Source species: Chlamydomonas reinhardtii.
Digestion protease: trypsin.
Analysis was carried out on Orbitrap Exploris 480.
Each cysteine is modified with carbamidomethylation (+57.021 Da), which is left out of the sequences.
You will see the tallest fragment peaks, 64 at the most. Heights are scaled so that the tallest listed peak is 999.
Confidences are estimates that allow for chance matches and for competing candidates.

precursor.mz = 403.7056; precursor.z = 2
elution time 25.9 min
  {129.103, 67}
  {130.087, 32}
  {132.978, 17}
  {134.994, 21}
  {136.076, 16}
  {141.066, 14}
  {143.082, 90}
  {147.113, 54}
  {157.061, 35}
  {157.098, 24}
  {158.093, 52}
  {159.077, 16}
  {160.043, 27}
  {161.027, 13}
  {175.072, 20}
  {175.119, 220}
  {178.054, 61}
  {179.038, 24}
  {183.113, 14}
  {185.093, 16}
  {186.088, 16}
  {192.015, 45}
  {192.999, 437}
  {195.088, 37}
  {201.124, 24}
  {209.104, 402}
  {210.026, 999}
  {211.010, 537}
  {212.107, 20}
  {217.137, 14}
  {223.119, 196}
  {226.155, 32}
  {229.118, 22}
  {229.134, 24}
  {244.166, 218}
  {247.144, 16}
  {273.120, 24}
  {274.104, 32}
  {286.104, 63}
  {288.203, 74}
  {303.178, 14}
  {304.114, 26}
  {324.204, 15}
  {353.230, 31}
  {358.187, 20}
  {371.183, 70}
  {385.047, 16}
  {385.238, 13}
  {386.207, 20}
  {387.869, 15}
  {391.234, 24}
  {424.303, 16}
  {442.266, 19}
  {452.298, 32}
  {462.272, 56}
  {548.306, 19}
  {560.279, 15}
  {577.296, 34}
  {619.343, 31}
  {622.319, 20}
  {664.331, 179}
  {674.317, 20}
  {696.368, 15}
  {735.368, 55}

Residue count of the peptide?
8 residues.

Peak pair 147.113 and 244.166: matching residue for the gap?
Spacing 97.053 -> proline (P), residue mass 97.053.

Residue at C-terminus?
Residue: lysine (K).

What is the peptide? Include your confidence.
{"AASDAFPK": 0.99}

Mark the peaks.
147.113 [y1]; 244.166 [y2]; 391.234 [y3]; 462.272 [y4]; 577.296 [y5]; 664.331 [y6]; 735.368 [y7]; 143.082 [b2]; 129.103 [y1-H2O]; 130.087 [y1-NH3]; 226.155 [y2-H2O]

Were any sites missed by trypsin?
None were missed.

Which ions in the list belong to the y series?
y1, y2, y3, y4, y5, y6 and y7.

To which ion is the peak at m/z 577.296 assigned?
The m/z 577.296 peak is y5, meaning the last 5 residues (DAFPK), charge 1+.